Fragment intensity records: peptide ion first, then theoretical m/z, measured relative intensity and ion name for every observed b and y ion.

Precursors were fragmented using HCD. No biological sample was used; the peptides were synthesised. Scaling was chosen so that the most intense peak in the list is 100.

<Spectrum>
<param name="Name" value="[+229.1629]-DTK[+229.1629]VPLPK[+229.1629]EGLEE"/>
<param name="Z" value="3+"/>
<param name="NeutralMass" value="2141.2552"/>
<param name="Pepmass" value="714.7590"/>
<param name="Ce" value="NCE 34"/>
<mz>451.79 556.86 1030.56 402.26 1240.70 345.20 500.32 899.54 902.57 803.50 1112.71 515.78 446.24 1143.65 933.51 620.85 849.02 148.06 277.10 784.01 999.62</mz>
<rel_int>100 74 59 56 34 32 25 16 15 11 10 8 7 6 5 4 4 3 3 3 3</rel_int>
<ion>"b4++" "b6++" "y7+" "b3++" "y9+" "b1+" "b5++" "y12++" "b4+" "b3+" "b6+" "y7++" "b2+" "y8+" "y6+" "y9++" "y11++" "y1+" "y2+" "b8++" "b5+"</ion>
</Spectrum>

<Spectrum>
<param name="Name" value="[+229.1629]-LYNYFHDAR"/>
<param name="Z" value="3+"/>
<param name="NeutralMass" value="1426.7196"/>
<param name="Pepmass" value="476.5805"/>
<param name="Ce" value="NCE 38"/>
<mz>246.16 620.36 498.24 343.25 506.32 249.62 361.18 175.12 645.31 783.42 323.16 808.37 930.49 922.42</mz>
<rel_int>100 73 42 40 39 36 29 17 17 15 5 3 3 1</rel_int>
<ion>"y2+" "b3+" "y4+" "b1+" "b2+" "y4++" "y3+" "y1+" "y5+" "b4+" "y5++" "y6+" "b5+" "y7+"</ion>
</Spectrum>

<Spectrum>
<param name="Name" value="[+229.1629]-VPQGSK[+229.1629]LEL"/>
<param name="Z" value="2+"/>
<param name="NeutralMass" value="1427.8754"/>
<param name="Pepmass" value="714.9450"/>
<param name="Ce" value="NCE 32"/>
<mz>329.24 1100.65 550.83 649.40 584.88 875.54 528.33 554.35 731.49 818.52 1003.60</mz>
<rel_int>100 55 29 16 7 5 4 2 1 1 1</rel_int>
<ion>"b1+" "y8+" "y8++" "b8++" "b7++" "y6+" "b6++" "b3+" "y4+" "y5+" "y7+"</ion>
</Spectrum>

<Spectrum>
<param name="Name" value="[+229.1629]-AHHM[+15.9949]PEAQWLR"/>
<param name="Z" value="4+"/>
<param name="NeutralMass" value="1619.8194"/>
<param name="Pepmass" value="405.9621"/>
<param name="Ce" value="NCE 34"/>
<mz>361.68 288.17 474.28 288.20 175.12 438.27 474.73 575.33 510.25 722.36 316.82 301.21 241.46 602.34 410.21 273.81 574.28 673.38 219.64 340.50</mz>
<rel_int>100 64 61 44 43 43 32 20 12 12 9 7 6 6 5 2 2 2 1 1</rel_int>
<ion>"b4++" "b3++" "y3+" "y2+" "y1+" "b2+" "b6++" "b3+" "b7++" "b4+" "b6+++" "b1+" "b4+++" "y4+" "b5++" "b5+++" "b8++" "y5+" "b2++" "b7+++"</ion>
</Spectrum>

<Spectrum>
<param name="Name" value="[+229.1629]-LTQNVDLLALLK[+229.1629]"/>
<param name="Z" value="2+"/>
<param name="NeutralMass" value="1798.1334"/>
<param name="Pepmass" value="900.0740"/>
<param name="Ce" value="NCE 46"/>
<mz>900.50 343.25 376.28 686.40 444.30 572.36 489.36 1013.58 602.44 673.48 785.47 1126.67 1197.70 786.57 899.65</mz>
<rel_int>100 69 53 53 39 32 29 22 16 15 13 11 7 5 3</rel_int>
<ion>"b6+" "b1+" "y1+" "b4+" "b2+" "b3+" "y2+" "b7+" "y3+" "y4+" "b5+" "b8+" "b9+" "y5+" "y6+"</ion>
</Spectrum>

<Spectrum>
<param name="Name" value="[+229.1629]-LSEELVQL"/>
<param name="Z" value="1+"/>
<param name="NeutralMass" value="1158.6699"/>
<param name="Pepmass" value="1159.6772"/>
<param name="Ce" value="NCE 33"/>
<mz>801.46 688.37 900.52 1028.58 559.33 343.25 430.29 260.16</mz>
<rel_int>100 90 76 28 23 22 13 2</rel_int>
<ion>"b5+" "b4+" "b6+" "b7+" "b3+" "b1+" "b2+" "y2+"</ion>
</Spectrum>

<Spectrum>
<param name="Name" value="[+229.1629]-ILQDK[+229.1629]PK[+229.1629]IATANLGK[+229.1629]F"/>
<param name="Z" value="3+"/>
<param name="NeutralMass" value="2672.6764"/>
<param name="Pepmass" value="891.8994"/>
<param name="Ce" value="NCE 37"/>
<mz>699.42 343.25 988.14 580.37 456.34 756.00 809.51 1050.61 584.40 979.58 807.49 991.12 812.54 1056.68 1166.22 848.06 523.34 878.53 693.45 898.58 1163.70 528.84 1109.68 1047.67 1618.01 1045.65 166.09 934.10</mz>
<rel_int>100 82 53 41 35 33 32 27 23 23 22 21 20 20 19 18 17 17 15 14 12 11 10 9 8 7 5 5</rel_int>
<ion>"b4+" "b1+" "y12++" "y3+" "b2+" "b7++" "y11++" "y8+" "b3+" "y7+" "y5+" "b12++" "b8++" "b5+" "y15++" "b9++" "y2+" "y6+" "y4+" "b10++" "y9+" "b5++" "y14++" "b13++" "y11+" "y13++" "y1+" "b11++"</ion>
</Spectrum>

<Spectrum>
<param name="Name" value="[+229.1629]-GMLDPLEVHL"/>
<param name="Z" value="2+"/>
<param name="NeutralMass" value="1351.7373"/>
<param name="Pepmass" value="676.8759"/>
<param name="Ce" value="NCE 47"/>
<mz>646.34 269.16 418.23 287.19 531.32 743.40 856.48 985.52 368.23</mz>
<rel_int>100 39 35 17 17 8 6 4 2</rel_int>
<ion>"b4+" "y2+" "b2+" "b1+" "b3+" "b5+" "b6+" "b7+" "y3+"</ion>
</Spectrum>

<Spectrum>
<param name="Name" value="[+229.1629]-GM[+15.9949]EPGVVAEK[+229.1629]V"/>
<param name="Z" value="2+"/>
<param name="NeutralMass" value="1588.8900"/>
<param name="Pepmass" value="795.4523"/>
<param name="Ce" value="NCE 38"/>
<mz>475.34 1027.63 675.42 774.49 287.19 563.27 604.39 434.23 873.56 1156.68 816.41 930.58 736.91 915.48 514.32 717.34 1115.56 986.52</mz>
<rel_int>100 100 78 58 52 43 43 18 13 13 12 12 8 8 7 7 5 3</rel_int>
<ion>"y2+" "y8+" "y4+" "y5+" "b1+" "b3+" "y3+" "b2+" "y6+" "y9+" "b6+" "y7+" "b10++" "b7+" "y8++" "b5+" "b9+" "b8+"</ion>
</Spectrum>

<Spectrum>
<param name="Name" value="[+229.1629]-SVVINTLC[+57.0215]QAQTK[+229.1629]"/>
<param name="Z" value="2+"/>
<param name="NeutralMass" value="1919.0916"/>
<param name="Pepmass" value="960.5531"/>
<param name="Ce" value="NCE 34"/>
<mz>515.34 416.27 376.28 317.20 628.42 477.32 742.47 964.51 605.38 676.42 843.51 1292.68 1077.59 804.48 1405.77 1178.64 1315.72 1116.63 956.60 1244.69 1504.84</mz>
<rel_int>100 88 81 69 44 40 36 35 34 31 20 19 18 16 15 12 11 9 8 7 7</rel_int>
<ion>"b3+" "b2+" "y1+" "b1+" "b4+" "y2+" "b5+" "y6+" "y3+" "y4+" "b6+" "y9+" "y7+" "y5+" "y10+" "y8+" "b10+" "b8+" "b7+" "b9+" "y11+"</ion>
</Spectrum>

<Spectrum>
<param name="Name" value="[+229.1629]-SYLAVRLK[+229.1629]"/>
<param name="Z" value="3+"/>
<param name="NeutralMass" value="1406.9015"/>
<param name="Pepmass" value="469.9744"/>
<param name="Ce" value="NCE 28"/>
<mz>376.28 460.28 489.36 664.39 593.35 480.27 516.82 546.36 317.20 372.77 245.18 763.46 323.23 408.29 464.83</mz>
<rel_int>100 80 77 50 28 20 16 14 11 11 9 9 8 6 6</rel_int>
<ion>"y1+" "b6++" "y2+" "b4+" "b3+" "b2+" "b7++" "y7++" "b1+" "y4++" "y2++" "b5+" "y3++" "y5++" "y6++"</ion>
</Spectrum>

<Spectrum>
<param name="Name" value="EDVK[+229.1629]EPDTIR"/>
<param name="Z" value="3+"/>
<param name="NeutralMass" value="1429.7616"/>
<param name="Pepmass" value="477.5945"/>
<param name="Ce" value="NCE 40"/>
<mz>601.33 389.25 175.12 504.28 245.08 544.32 301.17 730.37 593.85 288.20 701.40 651.37 830.45 344.15</mz>
<rel_int>100 67 50 30 26 22 13 11 10 9 9 3 2 1</rel_int>
<ion>"y5+" "y3+" "y1+" "y4+" "b2+" "y7++" "y5++" "y6+" "y8++" "y2+" "b4+" "y9++" "b5+" "b3+"</ion>
</Spectrum>

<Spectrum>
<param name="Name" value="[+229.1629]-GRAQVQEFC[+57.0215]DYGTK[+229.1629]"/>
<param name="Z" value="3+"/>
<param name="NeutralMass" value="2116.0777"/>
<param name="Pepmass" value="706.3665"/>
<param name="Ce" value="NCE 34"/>
<mz>710.85 499.78 534.34 697.41 376.28 435.26 573.32 477.32 812.44 653.33 972.47 321.70 792.38 371.23 222.15 820.89 998.56 1119.53 642.39 741.46 869.52 257.67 443.29 486.74 514.33 871.41 1145.63 1248.58 1420.68</mz>
<rel_int>100 60 57 50 27 24 22 20 17 15 15 8 8 7 5 5 5 5 3 3 3 2 2 2 2 2 2 2 1</rel_int>
<ion>"b10++" "b7++" "y3+" "y4+" "y1+" "b6++" "b8++" "y2+" "y5+" "b9++" "y6+" "b4++" "b11++" "b5++" "b2++" "b12++" "b7+" "y7+" "b4+" "b5+" "b6+" "b3++" "b2+" "y6++" "b3+" "b13++" "b8+" "y8+" "b10+"</ion>
</Spectrum>